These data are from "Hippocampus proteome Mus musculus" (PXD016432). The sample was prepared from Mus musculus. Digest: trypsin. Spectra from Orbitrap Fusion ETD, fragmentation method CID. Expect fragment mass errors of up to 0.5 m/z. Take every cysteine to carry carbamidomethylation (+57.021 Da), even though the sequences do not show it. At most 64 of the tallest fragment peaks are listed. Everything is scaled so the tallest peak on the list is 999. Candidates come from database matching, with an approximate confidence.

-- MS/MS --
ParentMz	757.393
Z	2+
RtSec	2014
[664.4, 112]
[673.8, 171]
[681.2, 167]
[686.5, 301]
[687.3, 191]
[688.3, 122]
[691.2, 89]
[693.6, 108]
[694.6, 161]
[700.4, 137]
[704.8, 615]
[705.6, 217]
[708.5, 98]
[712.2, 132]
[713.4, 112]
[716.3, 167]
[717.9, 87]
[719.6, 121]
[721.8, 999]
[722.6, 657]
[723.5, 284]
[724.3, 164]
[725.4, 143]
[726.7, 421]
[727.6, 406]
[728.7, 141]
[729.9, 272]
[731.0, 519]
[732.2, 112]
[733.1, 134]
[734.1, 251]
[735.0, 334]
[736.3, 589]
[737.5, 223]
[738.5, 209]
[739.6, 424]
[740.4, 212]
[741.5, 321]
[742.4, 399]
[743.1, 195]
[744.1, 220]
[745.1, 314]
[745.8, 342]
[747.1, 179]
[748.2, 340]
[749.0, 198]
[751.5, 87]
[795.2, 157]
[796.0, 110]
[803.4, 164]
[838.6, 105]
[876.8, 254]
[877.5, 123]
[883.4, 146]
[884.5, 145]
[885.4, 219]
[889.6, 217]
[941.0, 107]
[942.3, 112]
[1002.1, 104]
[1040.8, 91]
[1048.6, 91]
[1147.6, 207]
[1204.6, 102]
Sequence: unknown
Precursor neutral mass: 1512.771 Da